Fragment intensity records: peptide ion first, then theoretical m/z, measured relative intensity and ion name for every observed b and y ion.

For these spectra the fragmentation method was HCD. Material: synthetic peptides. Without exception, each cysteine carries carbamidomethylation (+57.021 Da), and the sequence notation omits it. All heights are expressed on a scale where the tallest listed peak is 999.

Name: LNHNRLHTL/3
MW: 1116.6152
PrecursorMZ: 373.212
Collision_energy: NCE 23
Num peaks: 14
132.102 170 y1
228.134 80 b2
233.150 170 y2
365.193 40 b3
370.208 20 y3
374.714 20 b6 2+
377.222 70 y6 2+
443.244 260 b7 2+
445.751 599 y7 2+
493.768 420 b8 2+
502.773 999 y8 2+
635.337 40 b5
748.421 40 b6
753.437 70 y6

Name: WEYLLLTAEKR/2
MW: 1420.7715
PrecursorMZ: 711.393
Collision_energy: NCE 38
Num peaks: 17
175.119 509 y1
303.214 430 y2
316.129 999 b2
359.216 20 y6 2+
415.758 20 y7 2+
432.257 50 y3
472.300 10 y8 2+
479.193 280 b3
503.294 140 y4
592.277 40 b4
604.341 430 y5
705.361 20 b5
717.425 609 y6
830.509 649 y7
943.594 360 y8
1106.657 480 y9
1235.699 150 y10

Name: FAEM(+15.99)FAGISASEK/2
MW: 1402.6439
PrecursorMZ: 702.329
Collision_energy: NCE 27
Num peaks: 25
147.113 80 y1
219.113 430 b2
276.155 50 y2
348.155 270 b3
363.187 170 y3
434.225 110 y4
455.237 30 y9 2+
495.191 270 b4
521.257 589 y5
528.755 140 y10 2+
593.276 150 y11 2+
628.795 70 y12 2+
634.341 140 y6
642.259 90 b5
691.362 999 y7
713.296 80 b6
762.399 889 y8
770.318 40 b7
883.402 60 b8
909.468 869 y9
970.434 10 b9
1041.471 10 b10
1056.503 390 y10
1185.546 260 y11
1256.583 100 y12

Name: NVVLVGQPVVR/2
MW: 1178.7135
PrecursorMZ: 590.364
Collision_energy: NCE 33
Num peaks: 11
175.119 80 y1
214.119 789 b2
313.187 629 b3
426.271 190 b4
470.309 210 y4
525.340 30 b5
598.367 80 y5
655.389 949 y6
754.457 839 y7
867.541 999 y8
966.609 819 y9

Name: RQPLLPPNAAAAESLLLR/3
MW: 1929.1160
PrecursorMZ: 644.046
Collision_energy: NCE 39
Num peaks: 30
175.119 140 y1
248.156 20 b4 2+
285.167 70 b2
288.203 50 y2
304.698 30 b5 2+
353.224 110 b6 2+
401.287 50 y3
401.750 30 b7 2+
458.772 30 b8 2+
494.290 150 b9 2+
495.304 190 b4
514.371 40 y4
529.809 20 b10 2+
565.327 10 b11 2+
601.403 180 y5
608.388 999 b5
613.349 20 y12 2+
661.875 80 y13 2+
705.441 20 b6
730.446 160 y6
801.483 230 y7
802.493 100 b7
872.520 300 y8
916.536 70 b8
943.557 150 y9
987.573 30 b9
1014.594 60 y10
1128.637 50 y11
1129.648 30 b11
1225.690 80 y12

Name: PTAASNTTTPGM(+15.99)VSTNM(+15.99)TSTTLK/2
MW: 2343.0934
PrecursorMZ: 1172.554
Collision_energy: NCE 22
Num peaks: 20
260.197 30 y2
270.145 30 b3
341.182 50 b4
361.245 20 y3
428.214 40 b5
542.257 40 b6
643.305 80 b7
744.352 110 b8
800.881 30 y15 2+
845.400 559 b9
911.450 30 y8
1012.498 30 y9
1073.504 120 y21 2+
1099.530 240 y10
1146.510 40 b12
1198.598 80 y11
1245.578 40 b13
1499.708 999 y14
1600.756 160 y15
1701.803 110 y16

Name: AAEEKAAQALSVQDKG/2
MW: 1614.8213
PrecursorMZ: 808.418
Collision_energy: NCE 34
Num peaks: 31
143.081 919 b2
204.134 949 y2
272.124 909 b3
319.161 889 y3
401.167 679 b4
435.719 100 b9 2+
447.220 839 y4
529.262 310 b5
546.288 519 y5
600.299 859 b6
608.338 270 y12 2+
633.320 959 y6
671.336 539 b7
672.859 170 y13 2+
737.381 130 y14 2+
746.404 500 y7
772.899 140 y15 2+
799.394 589 b8
817.441 639 y8
870.432 440 b9
945.500 310 y9
983.516 310 b10
1016.537 869 y10
1070.548 290 b11
1087.574 999 y11
1169.616 70 b12
1215.669 310 y12
1297.675 60 b13
1344.712 130 y13
1412.702 100 b14
1473.754 70 y14

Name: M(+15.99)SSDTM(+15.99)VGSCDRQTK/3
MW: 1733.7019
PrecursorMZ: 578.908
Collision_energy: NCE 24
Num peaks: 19
147.113 30 y1
235.075 270 b2
248.160 10 y2
266.664 50 y4 2+
322.107 30 b3
404.193 10 y6 2+
437.134 30 b4
447.709 20 y7 2+
476.219 350 y8 2+
525.753 200 y9 2+
532.320 20 y4
599.271 140 y10 2+
649.795 270 y11 2+
685.217 20 b6
707.308 380 y12 2+
750.825 999 y13 2+
794.341 529 y14 2+
951.431 20 y8
1050.500 10 y9

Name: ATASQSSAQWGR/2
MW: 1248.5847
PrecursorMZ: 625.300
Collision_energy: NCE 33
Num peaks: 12
173.092 240 b2
175.119 180 y1
232.140 230 y2
331.161 90 b4
418.220 240 y3
546.278 170 y4
617.315 240 y5
704.347 480 y6
791.379 999 y7
919.438 380 y8
1006.470 549 y9
1077.507 320 y10

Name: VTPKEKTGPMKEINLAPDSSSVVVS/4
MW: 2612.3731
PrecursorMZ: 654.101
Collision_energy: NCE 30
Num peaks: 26
106.050 80 y1
201.123 330 b2
205.118 639 y2
304.187 40 y3
555.314 10 b5
556.311 30 b15 3+
579.990 160 b16 3+
599.337 20 b11 2+
612.341 30 b17 3+
650.684 280 b18 3+
663.858 20 b12 2+
664.351 20 y7
679.694 220 b19 3+
708.705 110 b20 3+
737.716 170 b21 3+
770.739 50 b22 3+
777.421 50 b14 2+
784.456 20 b7
833.963 120 b15 2+
869.482 999 b16 2+
975.522 60 b18 2+
1019.038 30 b19 2+
1062.554 40 b20 2+
1106.070 230 b21 2+
1155.604 140 b22 2+
1737.957 10 b16

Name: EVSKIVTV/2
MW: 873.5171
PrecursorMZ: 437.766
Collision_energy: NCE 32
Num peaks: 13
118.086 721 y1
219.134 999 y2
229.118 89 b2
316.150 13 b3
318.202 25 y3
431.286 25 y4
444.245 51 b4
557.329 114 b5
559.381 51 y5
646.413 316 y6
656.398 76 b6
745.482 13 y7
757.445 25 b7

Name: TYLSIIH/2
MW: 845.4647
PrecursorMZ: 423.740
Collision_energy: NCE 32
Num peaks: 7
156.077 999 y1
265.118 200 b2
269.161 420 y2
382.245 60 y3
469.277 220 y4
582.361 270 y5
745.424 30 y6